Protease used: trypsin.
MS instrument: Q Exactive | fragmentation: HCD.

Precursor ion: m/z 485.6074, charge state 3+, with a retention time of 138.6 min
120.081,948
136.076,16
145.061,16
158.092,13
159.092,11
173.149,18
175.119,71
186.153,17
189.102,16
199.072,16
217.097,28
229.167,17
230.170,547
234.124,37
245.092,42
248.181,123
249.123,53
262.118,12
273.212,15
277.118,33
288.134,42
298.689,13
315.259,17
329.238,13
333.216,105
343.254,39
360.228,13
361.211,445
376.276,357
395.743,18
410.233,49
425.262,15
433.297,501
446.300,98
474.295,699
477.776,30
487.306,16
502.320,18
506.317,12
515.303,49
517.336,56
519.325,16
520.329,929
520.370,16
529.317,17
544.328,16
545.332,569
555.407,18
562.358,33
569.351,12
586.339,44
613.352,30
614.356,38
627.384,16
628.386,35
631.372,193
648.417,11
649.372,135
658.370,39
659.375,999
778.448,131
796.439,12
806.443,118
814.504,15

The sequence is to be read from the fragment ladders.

Precursor m/z = 485.6074, charge = 3+, neutral mass = 1453.800 Da.

The y series goes from the C-terminus, and its starting value is water plus a proton (19.018):
y1 376.276: +357.258 = K(+229.16)
y2 433.297: +57.021 = G
y3 520.329: +87.032 = S
y4 649.372: +129.043 = E
y5 796.439: +147.067 = F
Last y -> MH+ (whole peptide): 658.37 = unidentified residues

b ladder as read from the N-terminus, with a proton (1.007) as the base:
b1 361.211: +360.204 = M with the terminal +229.16
b2 474.295: +113.084 = L/I
b3 545.332: +71.037 = A
b4 659.375: +114.043 = N
b5 806.443: +147.068 = F

The sequence assigned to this spectrum is [+229.1629]-MLANFESGK[+229.1629], and its computed mass is 1453.800 Da. Note that the steps do not separate L from I.

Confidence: 0.99
Matched peaks:
| m/z | ion |
|---|---|
| 659.38 | b4 |
| 120.08 | immonium F |
| 520.33 | y3 |
| 474.30 | b2 |
| 545.33 | b3 |
| 230.17 | whole tag |
| 433.30 | y2 |
| 361.21 | b1 |
| 376.28 | y1 |
| 649.37 | y4 |
| 778.45 | a5 |
| 806.44 | b5 |
| 333.22 | a1 |
| 446.30 | a2 |
| 517.34 | a3 |
| 249.12 | int FE-CO |
| 234.12 | int NF-CO |
| 277.12 | int FE |
| 502.32 | y3-H2O |
| 145.06 | int SG |
| 796.44 | y5 |
| 262.12 | int NF |